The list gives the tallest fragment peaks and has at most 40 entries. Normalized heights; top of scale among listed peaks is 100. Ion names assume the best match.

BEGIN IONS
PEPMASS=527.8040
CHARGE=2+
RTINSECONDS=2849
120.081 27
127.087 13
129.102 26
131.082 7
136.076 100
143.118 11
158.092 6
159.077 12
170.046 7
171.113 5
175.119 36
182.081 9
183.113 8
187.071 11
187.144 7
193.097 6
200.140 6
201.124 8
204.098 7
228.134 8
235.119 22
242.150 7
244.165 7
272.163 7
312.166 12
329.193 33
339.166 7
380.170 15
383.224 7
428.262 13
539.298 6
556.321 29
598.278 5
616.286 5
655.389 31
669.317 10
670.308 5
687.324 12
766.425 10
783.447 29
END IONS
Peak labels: 175.12 [y1 +R] | 329.19 [y3 +PG] | 428.26 [y4 +V] | 556.32 [y5 +Q] | 655.39 [y6 +V] | 783.45 [y7 +Q] | 159.08 [b2 +TG] | 272.16 [b3 +I] | 158.09 [y1-NH3] | 312.17 [y3-NH3] | 539.30 [y5-NH3] | 766.43 [y7-NH3] | 131.08 [a2] | 244.17 [a3] | 143.12 [internal GI-CO] | 171.11 [internal GI] | 200.14 [internal QV-CO] | 228.13 [internal QV] | 242.15 [internal IQ]
Putative IDs:
  TGIQVQVPGR (confident, 99%)
PTMs: none | Precursor mass error: +0.3 ppm | Backbone bonds with an ion: 7 of 9 | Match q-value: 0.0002 | Protein match: GH18 domain-containing protein (PTSG_04427, F2U8J0) | Organism: Salpingoeca rosetta | Residues whose order the peaks leave open: T1-G2, P8-G9

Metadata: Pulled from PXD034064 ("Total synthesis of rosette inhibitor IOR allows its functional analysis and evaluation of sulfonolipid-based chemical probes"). Proteolysis: trypsin.